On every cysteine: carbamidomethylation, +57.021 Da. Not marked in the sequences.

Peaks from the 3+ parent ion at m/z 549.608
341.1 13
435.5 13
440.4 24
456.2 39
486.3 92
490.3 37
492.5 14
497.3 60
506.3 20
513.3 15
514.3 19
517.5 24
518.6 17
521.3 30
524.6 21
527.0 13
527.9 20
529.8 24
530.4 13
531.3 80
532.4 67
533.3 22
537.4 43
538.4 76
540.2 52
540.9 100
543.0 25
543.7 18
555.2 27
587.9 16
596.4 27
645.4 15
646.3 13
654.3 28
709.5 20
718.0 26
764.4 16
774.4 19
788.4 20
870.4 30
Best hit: VLIHAGGCANVVDHQG
Chance of being right: 0.90
Runners-up: none in contention
PTMs: only the fixed ones
Elemental formula: C69H111N23O22S
Share of listed intensity explained: 22%
Cleavages seen: 7 of 15
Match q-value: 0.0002
Peak labels: b10^2+ at 497.3; y4 at 456.2; y6 at 654.3; y5 at 555.2; b12^2+ at 596.4; y14^2+ at 718.0; b9^2+ at 440.4; y15^2+ at 774.4; precursor-H2O^3+ at 543.7; y3 at 341.1

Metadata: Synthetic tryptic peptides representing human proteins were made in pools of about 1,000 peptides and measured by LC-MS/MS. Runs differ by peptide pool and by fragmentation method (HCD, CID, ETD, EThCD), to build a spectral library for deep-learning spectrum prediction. Which instrument and fragmentation? Orbitrap Fusion ETD and CID. Expect fragment mass errors of up to 0.5 m/z. Source: synthetic peptides.